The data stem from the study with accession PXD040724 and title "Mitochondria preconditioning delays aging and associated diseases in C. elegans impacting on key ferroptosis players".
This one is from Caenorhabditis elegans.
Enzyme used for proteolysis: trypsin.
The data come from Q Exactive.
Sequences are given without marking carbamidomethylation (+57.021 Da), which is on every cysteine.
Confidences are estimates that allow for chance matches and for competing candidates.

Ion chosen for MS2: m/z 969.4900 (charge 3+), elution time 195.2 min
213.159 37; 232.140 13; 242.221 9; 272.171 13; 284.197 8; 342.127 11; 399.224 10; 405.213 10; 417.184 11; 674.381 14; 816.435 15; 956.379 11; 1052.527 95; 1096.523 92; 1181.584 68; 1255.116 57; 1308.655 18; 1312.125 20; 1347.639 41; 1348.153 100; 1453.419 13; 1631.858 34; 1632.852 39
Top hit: VIADFGLSPEDMPKVDEEFISEIIGR
Probability: 0.90
Other contenders: none
Modified residues: none
Molecular formula: C130H204N30O43S
Share of listed intensity explained: 47%
Bond coverage: 7 of 25
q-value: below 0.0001
Source protein: Gut esterase 1 (ges-1, Q04457)
Position in protein: 331-356
Measured neutral mass: 2905.448 Da
Order taken from the database: V1-I2, F5-S8, P9-M12, P13-I20, S21-I24, G25-R26
Identified fragments: 232.14 (y(2)) | 674.38 (y(6)) | 1631.86 (y(14)) | 816.44 (y(14)²⁺) | 1052.53 (y(18)²⁺) | 1312.13 (y(23)²⁺) | 1347.64 (y(24)²⁺) | 213.16 (b(2)) | 284.20 (b(3)) | 399.22 (b(4)) | 342.13 (PED internal) | 405.21 (FGLS internal) | 1632.85 (y(14)+i)